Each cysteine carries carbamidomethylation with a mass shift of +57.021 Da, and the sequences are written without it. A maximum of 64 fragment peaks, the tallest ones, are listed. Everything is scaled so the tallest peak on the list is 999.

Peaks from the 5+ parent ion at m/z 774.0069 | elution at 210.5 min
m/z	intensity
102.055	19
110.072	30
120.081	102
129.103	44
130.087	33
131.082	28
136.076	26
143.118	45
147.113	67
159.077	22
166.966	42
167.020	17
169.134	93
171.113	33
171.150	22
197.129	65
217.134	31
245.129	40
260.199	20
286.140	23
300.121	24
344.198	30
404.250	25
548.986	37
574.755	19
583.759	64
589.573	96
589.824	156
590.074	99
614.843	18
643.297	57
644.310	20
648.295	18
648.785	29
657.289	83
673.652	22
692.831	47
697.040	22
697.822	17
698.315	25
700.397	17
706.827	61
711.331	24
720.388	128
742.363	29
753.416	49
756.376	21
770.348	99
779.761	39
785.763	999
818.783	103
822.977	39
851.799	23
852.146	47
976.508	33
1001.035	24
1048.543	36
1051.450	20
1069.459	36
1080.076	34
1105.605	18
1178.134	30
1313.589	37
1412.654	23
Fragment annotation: 147.11: y1 +K | 260.20: y2 +L | 404.25: y4 +SG | 822.98: y15^2 | 548.99: y15^3 | 1001.04: y19^2 | 1080.08: y21^2 +AS | 720.39: y21^3 | 753.42: y22^3 +V | 1178.13: y23^2 +P | 785.76: y23^3 | 818.78: y24^3 +V | 851.80: y25^3 +V | 770.35: b6 | 1069.46: b9 +PDS | 583.76: b10^2 +P | 1313.59: b11 +F | 657.29: b11^2 | 1412.65: b12 +V | 706.83: b12^2 | 756.38: b13^2 +V | 129.10: y1-H2O | 130.09: y1-NH3 | 700.40: y13-H2O^2 | 1051.45: b9-H2O | 574.76: b10-H2O^2 | 648.30: b11-H2O^2 | 648.79: b11-NH3^2 | 697.82: b12-H2O^2 | 698.32: b12-NH3^2 | 131.08: AS-CO internal | 143.12: VA-CO internal | 159.08: AS internal | 169.13: VP-CO internal | 171.11: VA internal | 197.13: VP internal | 217.13: PF-CO internal | 245.13: PF internal | 300.12: PDS internal | 344.20: PFV internal | 102.06: imm. E | 110.07: imm. H | 120.08: imm. F
Proposed sequence: FNEEHIPDSPFVVPVASPSGDARRLTVSSLQESGLK
P(correct): 90%
Runners-up: nothing close
PTMs: none; Molecular formula: C170H269N47O56; Precursor error: +8.7 ppm; Share of listed intensity explained: 76%; Bond coverage: 13 of 35; From protein: Filamin-A (FLNA, P21333); Residues: 2311-2346; Protein's organism: Homo sapiens; Neutral mass: 3864.998 Da

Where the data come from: Sample species: Homo sapiens. The sample: material: colorectal tissue, microdissected cells (FFPE); clinical group: normal mucosa. The proteins were cleaved with trypsin. For these spectra the fragmentation method was HCD.